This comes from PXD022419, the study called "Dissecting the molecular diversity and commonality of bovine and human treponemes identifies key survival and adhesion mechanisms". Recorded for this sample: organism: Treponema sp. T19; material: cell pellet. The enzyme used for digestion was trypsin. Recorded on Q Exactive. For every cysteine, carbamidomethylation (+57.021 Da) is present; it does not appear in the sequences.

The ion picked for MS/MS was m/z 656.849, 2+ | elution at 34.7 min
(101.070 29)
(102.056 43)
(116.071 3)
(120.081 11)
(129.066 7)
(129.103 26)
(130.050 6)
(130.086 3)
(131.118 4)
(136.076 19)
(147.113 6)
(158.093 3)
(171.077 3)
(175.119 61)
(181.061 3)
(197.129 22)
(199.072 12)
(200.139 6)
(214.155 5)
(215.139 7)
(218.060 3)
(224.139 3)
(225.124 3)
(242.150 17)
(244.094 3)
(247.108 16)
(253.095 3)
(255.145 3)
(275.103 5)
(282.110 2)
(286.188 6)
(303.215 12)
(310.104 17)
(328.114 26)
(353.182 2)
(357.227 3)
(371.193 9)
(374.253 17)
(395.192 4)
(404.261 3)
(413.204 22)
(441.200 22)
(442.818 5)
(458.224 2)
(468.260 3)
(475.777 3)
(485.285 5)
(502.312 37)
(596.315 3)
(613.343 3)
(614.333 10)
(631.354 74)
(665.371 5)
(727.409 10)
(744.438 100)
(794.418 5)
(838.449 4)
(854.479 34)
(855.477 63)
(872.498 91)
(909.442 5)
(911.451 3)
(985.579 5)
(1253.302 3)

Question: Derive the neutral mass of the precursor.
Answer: 1311.683 Da, from (m/z − 1.00728) × 2.

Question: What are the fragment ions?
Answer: y1 +R at 175.119 | y2 +K at 303.215 | y3 +A at 374.253 | y4 +Q at 502.312 | y5 +E at 631.354 | y6 +L at 744.438 | y7 +Q at 872.498 | y8 +I at 985.579 | b2 +(pyro)-QS at 199.072 | b3 +E at 328.114 | b4 +I at 441.200 | y1-NH3 at 158.093 | y2-NH3 at 286.188 | y3-NH3 at 357.227 | y4-NH3 at 485.285 | y5-H2O at 613.343 | y5-NH3 at 614.333 | y6-NH3 at 727.409 | y7-H2O at 854.479 | y7-NH3 at 855.477 | b2-H2O at 181.061 | b3-H2O at 310.104 | a2 at 171.077 | a4 at 413.204 | AK internal at 200.139 | IQ-CO internal at 214.155 | IQ internal at 242.150 | EIQ-H2O internal at 353.182 | EIQ internal at 371.193 | SEIQ internal at 458.224 | imm Q at 101.070 | imm E at 102.056

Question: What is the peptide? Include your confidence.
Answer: (pyro)-QSEIQLEQAKR (near certain)